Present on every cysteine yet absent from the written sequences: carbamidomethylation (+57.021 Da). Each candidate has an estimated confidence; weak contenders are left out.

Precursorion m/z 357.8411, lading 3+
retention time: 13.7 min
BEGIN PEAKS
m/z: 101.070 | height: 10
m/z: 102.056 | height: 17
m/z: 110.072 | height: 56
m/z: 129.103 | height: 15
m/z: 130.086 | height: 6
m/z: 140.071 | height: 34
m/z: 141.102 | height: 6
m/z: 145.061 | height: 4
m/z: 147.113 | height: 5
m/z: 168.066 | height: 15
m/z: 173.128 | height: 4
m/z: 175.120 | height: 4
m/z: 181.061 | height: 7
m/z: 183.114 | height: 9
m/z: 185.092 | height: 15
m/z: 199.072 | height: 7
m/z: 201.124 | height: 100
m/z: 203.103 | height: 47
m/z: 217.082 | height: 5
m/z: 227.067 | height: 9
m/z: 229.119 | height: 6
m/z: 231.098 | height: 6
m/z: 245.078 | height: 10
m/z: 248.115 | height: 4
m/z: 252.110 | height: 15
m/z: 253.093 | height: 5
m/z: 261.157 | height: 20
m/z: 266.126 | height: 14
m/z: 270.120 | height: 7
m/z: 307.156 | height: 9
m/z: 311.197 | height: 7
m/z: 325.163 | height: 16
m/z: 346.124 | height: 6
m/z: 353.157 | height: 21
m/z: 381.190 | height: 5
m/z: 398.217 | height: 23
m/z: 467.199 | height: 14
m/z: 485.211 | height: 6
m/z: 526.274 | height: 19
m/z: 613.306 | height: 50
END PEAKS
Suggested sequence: TEDLSGAHNK
Confidence in the match: confident, 99%
Modifications: none
Elemental formula: C43H70N14O18
Mass error: +2.1 ppm
Share of listed intensity explained: 50%
Cleavages seen: 7 of 9
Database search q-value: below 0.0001
Protein match: Dipeptidase (HMPREF9195_00559, A0AA87NTU3)
Position in protein: 45-54
Assigned peaks: y1 147.113, y2 261.157, y3 398.217, y5 526.274, y6 613.306, y6^2+ 307.156, b2 231.098, b3 346.124, y1-18 129.103, y1-17 130.086, y3-17 381.190, a2 203.103, internal GAH 266.126, internal SGAH 353.157, immonium E 102.056, immonium H 110.072

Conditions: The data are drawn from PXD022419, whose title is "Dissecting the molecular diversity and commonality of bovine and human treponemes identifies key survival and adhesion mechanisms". The enzyme used for digestion was trypsin. Acquisition instrument: Q Exactive.